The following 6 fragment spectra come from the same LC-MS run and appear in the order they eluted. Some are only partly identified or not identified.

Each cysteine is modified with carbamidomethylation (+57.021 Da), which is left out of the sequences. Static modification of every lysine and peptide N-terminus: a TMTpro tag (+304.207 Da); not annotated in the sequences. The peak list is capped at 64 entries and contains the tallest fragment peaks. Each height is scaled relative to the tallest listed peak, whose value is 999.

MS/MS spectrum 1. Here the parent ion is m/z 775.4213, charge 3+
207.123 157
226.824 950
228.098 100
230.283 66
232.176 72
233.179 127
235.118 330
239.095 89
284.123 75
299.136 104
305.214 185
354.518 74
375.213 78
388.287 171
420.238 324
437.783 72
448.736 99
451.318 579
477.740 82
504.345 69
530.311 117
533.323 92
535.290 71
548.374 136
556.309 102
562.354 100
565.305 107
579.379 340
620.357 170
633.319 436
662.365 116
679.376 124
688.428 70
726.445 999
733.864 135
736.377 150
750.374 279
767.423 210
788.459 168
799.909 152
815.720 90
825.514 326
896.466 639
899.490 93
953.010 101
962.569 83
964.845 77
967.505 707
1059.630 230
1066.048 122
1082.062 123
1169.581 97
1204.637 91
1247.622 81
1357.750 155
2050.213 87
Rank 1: DISFEAP[+15.9949]NAPHVFQK
Probability: 70%
Fragment ions:
int. PH-CO: 207.123
int. P[+15.9949]N: 228.098
int. PH: 235.118
int. AP[+15.9949]N: 299.136
tag ion: 305.214
b1: 420.238
y1: 451.318
y6 2+: 530.311
b2: 533.323
y2-NH3: 562.354
y2: 579.379
b3: 620.357
y9 2+: 679.376
y3: 726.445
b11 2+: 750.374
b4: 767.423
b12 2+: 799.909
y4: 825.514
b5: 896.466
y14 2+: 953.010
y5: 962.569
b6: 967.505
y6: 1059.630
b9-H2O: 1247.622
y9: 1357.750

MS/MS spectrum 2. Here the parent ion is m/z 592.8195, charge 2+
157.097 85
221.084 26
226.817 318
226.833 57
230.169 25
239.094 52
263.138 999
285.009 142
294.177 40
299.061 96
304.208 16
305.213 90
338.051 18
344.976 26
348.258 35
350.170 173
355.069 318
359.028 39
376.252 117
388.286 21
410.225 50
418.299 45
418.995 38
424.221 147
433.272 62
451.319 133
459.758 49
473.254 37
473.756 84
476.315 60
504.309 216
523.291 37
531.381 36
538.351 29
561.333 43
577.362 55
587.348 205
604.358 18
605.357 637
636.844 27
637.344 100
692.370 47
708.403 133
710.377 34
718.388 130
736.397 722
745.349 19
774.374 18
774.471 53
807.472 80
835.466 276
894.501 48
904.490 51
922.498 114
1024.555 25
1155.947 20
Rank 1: AGATMVSPF
Probability: 99%
Fragment ions:
y2: 263.138
tag ion: 305.213
a1: 348.258
y3: 350.170
b1: 376.252
b2: 433.272
a3: 476.315
b3: 504.309
a4: 577.362
b4-H2O: 587.348
b4: 605.357
a5: 708.403
b5-H2O: 718.388
b5: 736.397
a6: 807.472
b6: 835.466
a7: 894.501
b7-H2O: 904.490
b7: 922.498

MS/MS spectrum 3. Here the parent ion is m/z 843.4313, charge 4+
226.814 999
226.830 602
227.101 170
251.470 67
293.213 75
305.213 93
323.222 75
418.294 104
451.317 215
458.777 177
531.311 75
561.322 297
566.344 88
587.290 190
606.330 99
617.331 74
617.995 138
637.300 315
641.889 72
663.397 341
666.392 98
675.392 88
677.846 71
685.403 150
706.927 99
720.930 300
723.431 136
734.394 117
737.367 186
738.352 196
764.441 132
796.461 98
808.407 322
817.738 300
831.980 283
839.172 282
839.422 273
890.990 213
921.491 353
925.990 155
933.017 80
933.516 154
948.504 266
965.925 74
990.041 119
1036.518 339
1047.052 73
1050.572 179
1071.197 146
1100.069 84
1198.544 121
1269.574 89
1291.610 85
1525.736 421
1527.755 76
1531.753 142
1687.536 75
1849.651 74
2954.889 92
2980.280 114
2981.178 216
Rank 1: EVLNRIPGVSAPENN[+0.9840]GTGSHDLAMNFGIR
Probability: 90%
Fragment ions:
tag ion: 305.213
b5 2+: 458.777
y10 2+: 587.290
y5: 606.330
b9 2+: 641.889
b10 2+: 685.403
b11 2+: 720.930
y6: 737.367
y14 2+: 738.352
y7: 808.407
precursor-NH3 4+: 839.172
precursor-NH3 4+ iso1: 839.422
b14 2+: 890.990
y8: 921.491
b15 2+: 948.504
y18 2+: 965.925
y9: 1036.518
b18-H2O 2+: 1047.052

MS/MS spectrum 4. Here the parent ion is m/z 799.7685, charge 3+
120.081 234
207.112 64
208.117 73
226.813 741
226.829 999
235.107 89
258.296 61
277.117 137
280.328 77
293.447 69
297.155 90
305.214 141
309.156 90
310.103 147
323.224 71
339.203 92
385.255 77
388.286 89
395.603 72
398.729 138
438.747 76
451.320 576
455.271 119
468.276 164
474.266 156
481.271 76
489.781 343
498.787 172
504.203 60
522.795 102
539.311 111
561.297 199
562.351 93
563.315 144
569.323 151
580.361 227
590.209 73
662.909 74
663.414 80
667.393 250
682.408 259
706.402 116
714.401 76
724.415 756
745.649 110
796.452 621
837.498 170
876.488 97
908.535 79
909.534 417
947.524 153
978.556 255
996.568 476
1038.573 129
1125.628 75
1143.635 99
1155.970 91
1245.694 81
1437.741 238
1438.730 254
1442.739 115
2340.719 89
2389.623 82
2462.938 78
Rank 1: YTLNISFEESALGSEK isolated at M+1
Probability: 99%
Fragment ions:
imm(F): 120.081
int. SF-CO: 207.112
int. SF: 235.107
int. FE: 277.117
tag ion: 305.214
y1: 451.320
b1: 468.276
y2-H2O: 562.351
b2: 569.323
y2: 580.361
y3: 667.393
b3: 682.408
y4-H2O: 706.402
y4: 724.415
b4: 796.452
y5: 837.498
y6: 908.535
b5: 909.534
b6-H2O: 978.556
b6: 996.568
b7-H2O: 1125.628
b7: 1143.635

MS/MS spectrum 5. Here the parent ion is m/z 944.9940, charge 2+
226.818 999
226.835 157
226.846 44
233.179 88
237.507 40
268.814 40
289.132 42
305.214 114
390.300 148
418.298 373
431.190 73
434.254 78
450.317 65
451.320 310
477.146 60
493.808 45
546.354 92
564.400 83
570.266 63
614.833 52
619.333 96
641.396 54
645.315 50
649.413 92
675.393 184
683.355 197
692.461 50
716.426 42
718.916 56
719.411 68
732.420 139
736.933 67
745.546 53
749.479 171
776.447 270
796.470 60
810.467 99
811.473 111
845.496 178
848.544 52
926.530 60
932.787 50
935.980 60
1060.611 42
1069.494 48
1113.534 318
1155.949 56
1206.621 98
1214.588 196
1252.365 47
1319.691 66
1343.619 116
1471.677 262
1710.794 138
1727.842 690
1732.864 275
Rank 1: LQETPFGQ[+0.9840]LTYMR
Probability: 95%
Fragment ions:
y2-NH3: 289.132
tag ion: 305.214
a1: 390.300
b1: 418.298
int. PFGQ[+0.9840]: 431.190
b2: 546.354
y4: 570.266
b3: 675.393
y5: 683.355
b4: 776.447
precursor-H2O 2+: 935.980
y9: 1113.534
b8: 1206.621
y10: 1214.588
b9: 1319.691
y11: 1343.619
y12: 1471.677

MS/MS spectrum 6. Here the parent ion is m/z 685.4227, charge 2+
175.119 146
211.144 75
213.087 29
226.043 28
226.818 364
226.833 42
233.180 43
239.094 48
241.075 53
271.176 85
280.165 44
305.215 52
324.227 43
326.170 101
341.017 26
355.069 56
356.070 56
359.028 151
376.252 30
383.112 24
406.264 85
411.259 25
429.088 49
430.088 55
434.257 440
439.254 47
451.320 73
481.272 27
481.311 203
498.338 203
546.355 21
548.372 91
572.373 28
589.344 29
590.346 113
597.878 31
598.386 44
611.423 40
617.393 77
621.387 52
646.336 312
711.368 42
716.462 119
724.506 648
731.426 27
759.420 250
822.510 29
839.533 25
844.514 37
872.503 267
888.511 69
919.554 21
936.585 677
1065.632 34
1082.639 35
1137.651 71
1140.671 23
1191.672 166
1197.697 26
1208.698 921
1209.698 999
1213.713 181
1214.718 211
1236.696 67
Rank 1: Q[+0.9840]PDLIPLLR
Probability: 99%
Fragment ions:
y1: 175.119
int. IP: 211.144
int. PD: 213.087
y2-NH3: 271.176
tag ion: 305.215
int. LIP: 324.227
int. PDL: 326.170
a1: 406.264
b1: 434.257
int. PDLI: 439.254
y4-NH3: 481.311
y4: 498.338
y5: 611.423
b3: 646.336
y6: 724.506
a4: 731.426
b4: 759.420
y7-NH3: 822.510
y7: 839.533
a5: 844.514
b5: 872.503
y8-NH3: 919.554
y8: 936.585
b7: 1082.639

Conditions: Digestion of the proteins employed trypsin. The instrument in this experiment was Orbitrap Fusion Lumos.